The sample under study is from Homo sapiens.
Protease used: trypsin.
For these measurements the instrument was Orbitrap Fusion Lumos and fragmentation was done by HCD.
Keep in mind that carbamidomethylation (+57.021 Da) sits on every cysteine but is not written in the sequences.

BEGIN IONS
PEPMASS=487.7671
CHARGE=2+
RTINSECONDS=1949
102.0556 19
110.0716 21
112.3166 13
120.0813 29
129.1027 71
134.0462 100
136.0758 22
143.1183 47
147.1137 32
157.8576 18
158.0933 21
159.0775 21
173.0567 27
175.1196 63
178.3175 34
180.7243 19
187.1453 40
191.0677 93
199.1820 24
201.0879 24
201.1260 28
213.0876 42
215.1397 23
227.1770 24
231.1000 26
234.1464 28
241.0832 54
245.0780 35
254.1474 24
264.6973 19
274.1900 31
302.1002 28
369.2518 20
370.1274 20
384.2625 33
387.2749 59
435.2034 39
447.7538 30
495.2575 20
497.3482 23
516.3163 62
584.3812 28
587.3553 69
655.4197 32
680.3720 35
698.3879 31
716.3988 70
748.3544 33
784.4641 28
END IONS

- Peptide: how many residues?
  It has 10 residues.

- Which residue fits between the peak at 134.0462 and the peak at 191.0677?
  Measured gap 57.0215 versus residue mass 57.0215: a match to glycine (G).

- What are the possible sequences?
  KAAIISAEGD - firm, 99%

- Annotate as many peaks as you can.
  y(1) +D = 134.0462, y(2) +G = 191.0677, b(4) = 384.2625, b(5) +I = 497.3482, b(6) +S = 584.3812, b(7) +A = 655.4197, b(8) +E = 784.4641, y(2)-H2O = 173.0567, y(3)-H2O = 302.1002, int(AAII) = 369.2518, imm E = 102.0556

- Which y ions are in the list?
  y1 and y2.

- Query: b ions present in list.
  b4, b5, b6, b7 and b8.

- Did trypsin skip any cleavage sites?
  n = 1; after K1.

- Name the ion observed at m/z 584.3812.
  It is b(6) at m/z 584.3812: the first 6 residues (KAAIIS), charge 1+.